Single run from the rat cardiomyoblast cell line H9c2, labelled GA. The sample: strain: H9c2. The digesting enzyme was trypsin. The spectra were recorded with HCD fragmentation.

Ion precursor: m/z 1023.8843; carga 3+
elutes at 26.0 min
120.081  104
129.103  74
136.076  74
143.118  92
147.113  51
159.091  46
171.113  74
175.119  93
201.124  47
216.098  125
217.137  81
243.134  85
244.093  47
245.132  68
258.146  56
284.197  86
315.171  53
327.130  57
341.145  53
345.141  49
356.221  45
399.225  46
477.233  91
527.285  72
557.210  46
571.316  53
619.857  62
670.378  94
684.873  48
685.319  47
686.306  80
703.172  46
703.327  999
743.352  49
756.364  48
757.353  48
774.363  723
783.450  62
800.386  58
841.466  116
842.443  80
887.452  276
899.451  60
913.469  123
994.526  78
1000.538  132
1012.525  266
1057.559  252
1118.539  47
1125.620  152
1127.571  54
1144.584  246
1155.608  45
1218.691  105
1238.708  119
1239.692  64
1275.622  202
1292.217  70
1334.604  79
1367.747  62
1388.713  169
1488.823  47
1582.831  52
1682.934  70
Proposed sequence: GLIDQDTGLVLLESQVIMSGLIAPENSEK (0.90)
Modified residues: none | Precursor mass error: +11.7 ppm | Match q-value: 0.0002 | Observed mass: 3068.631 Da | Residues the ladder does not order: G1-L2, D6-T7, S14-Q15, P24-E25, N26-E28
Interpreted peaks: 147.113 is y1 +K, 477.233 is y4 +NSE, 703.327 is y6 +PE, 774.363 is y7 +A, 887.452 is y8 +I, 1000.538 is y9 +L, 1057.559 is y10 +G, 1144.584 is y11 +S, 1275.622 is y12 +M, 1388.713 is y13 +I, 171.113 is b2 +GL, 284.197 is b3 +I, 399.225 is b4 +D, 527.285 is b5 +Q, 743.352 is b7 +DT, 800.386 is b8 +G, 913.469 is b9 +L, 1012.525 is b10 +V, 1125.620 is b11 +L, 1238.708 is b12 +L, 1367.747 is b13 +E, 1582.831 is b15 +SQ, 129.103 is y1-H2O, 258.146 is y2-H2O, 685.319 is y6-H2O, 686.306 is y6-NH3, 756.364 is y7-H2O, 1127.571 is y11-NH3, 1155.608 is y22-NH3(2+), 994.526 is b10-H2O, 143.118 is a2, 216.098 is int(SQ), 217.137 is int(IM-CO), 243.134 is int(LE), 244.093 is int(DQ), 245.132 is int(IM), 327.130 is int(QDT-H2O), 341.145 is int(PEN), 345.141 is int(QDT), 356.221 is int(LLE)